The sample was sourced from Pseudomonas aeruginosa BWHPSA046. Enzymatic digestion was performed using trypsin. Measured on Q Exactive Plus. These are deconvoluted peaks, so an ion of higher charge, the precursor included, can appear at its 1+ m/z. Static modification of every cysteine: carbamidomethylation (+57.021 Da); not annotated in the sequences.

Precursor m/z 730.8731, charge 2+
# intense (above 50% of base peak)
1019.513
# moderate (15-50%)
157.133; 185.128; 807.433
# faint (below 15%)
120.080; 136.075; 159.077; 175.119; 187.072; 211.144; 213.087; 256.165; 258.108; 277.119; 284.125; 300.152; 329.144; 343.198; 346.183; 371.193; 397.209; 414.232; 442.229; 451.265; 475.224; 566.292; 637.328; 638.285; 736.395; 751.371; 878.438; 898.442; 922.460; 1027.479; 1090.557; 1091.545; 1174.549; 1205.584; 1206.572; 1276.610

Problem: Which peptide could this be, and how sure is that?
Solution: ALADAPDAVADLYR
Conf.: 99%

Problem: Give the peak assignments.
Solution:
| m/z | ion |
|---|---|
| 136.075 | imm Y |
| 157.133 | a2 |
| 159.077 | int AD-CO |
| 175.119 | y1 |
| 185.128 | b2 |
| 187.072 | int AD |
| 213.087 | int PD |
| 256.165 | b3 |
| 258.108 | int ADA |
| 284.125 | int DAP |
| 300.152 | int LAD |
| 343.198 | a4 |
| 371.193 | b4 |
| 414.232 | a5 |
| 442.229 | b5 |
| 451.265 | y3 |
| 566.292 | y4 |
| 637.328 | y5 |
| 736.395 | y6 |
| 807.433 | y7 |
| 922.460 | y8 |
| 1019.513 | y9 |
| 1090.557 | y10 |
| 1205.584 | y11 |
| 1276.610 | y12 |

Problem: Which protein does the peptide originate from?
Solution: Diacetyl reductase [(S)-acetoin forming] (budC_1, A0A069Q716), residues 209 to 222; number of other genes with the same peptide: 3.

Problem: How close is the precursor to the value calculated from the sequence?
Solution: Error +0.6 ppm vs. calculated m/z 730.8726.

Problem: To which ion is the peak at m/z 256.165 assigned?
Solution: The annotation at m/z 256.165 is b3, which stands for the first 3 residues (ALA), charge 1+.

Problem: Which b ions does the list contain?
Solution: b2, b3, b4 and b5.